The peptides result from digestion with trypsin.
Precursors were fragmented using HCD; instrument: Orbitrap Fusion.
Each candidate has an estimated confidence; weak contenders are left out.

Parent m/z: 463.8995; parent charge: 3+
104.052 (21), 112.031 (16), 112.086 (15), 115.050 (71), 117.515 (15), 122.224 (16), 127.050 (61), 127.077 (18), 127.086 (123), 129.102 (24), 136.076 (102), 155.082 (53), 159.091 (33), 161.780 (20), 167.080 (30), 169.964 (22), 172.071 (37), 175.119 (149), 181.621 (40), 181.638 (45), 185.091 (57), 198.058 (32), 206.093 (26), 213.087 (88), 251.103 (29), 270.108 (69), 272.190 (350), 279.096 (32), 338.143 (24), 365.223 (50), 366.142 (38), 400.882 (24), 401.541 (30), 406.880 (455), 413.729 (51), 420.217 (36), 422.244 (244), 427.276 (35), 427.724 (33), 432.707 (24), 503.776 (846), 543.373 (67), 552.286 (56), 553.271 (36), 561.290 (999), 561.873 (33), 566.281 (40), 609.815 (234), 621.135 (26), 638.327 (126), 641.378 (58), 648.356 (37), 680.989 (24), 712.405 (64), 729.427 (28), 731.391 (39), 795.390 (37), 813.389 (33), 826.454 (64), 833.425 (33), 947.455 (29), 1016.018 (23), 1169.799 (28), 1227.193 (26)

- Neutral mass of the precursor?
  Applying (m/z − 1.00728) × 3 yields 1388.677 Da.

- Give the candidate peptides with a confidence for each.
  GGGPDYNADVLRR
Probability: 99%

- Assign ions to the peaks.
  112.086 -> immonium R-NH3, 115.050 -> b(2), 127.086 -> internal GP-CO, 136.076 -> immonium Y, 155.082 -> internal GP, 172.071 -> b(3), 175.119 -> y(1), 185.091 -> internal PD-CO, 213.087 -> internal PD, 251.103 -> internal DY-CO, 270.108 -> internal GPD, 272.190 -> y(4)²⁺, 279.096 -> internal DY, 365.223 -> y(6)²⁺, 366.142 -> b(5)-H2O, 406.880 -> y(10)³⁺, 413.729 -> y(7)-NH3²⁺, 422.244 -> y(7)²⁺, 427.276 -> y(3)-NH3, 503.776 -> y(8)²⁺, 543.373 -> y(4), 552.286 -> y(9)-H2O²⁺, 561.290 -> y(9)²⁺, 609.815 -> y(10)²⁺, 638.327 -> y(11)²⁺, 641.378 -> y(5)-NH3, 712.405 -> y(6)-NH3, 826.454 -> y(7)-NH3